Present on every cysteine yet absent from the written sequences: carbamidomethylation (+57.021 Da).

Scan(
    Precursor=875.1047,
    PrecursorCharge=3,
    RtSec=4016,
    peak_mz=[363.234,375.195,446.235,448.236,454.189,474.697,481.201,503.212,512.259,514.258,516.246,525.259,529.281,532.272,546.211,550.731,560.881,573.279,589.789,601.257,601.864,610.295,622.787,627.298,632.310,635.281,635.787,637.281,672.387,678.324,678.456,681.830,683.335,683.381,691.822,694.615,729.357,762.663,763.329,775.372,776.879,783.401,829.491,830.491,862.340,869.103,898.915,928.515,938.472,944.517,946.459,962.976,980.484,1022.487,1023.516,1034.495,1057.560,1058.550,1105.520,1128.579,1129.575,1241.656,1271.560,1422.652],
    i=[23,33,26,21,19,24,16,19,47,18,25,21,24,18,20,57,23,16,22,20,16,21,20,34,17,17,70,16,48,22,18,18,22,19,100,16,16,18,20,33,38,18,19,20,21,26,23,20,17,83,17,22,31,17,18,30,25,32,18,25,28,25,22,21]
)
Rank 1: AMEAIGHAGTCLGILANDGVLLAAER
Confidence: low, 60%
Runners-up: none
Explained peaks: 375.195: y(3), 446.235: y(4), 516.246: b(5), 529.281: y(10)^2+, 573.279: b(6), 635.281: b(13)^2+, 672.387: y(6), 691.822: b(14)^2+, 869.103: p-H2O^3+, 1057.560: y(10), 1128.579: y(11), 1129.575: y(11) 13C, 1241.656: y(12)

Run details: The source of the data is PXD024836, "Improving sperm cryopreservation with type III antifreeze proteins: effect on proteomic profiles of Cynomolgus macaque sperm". The sample: organism: Macaca fascicularis; material: sperm. Proteins were cut into peptides with trypsin. MS/MS acquired on timsTOF Pro.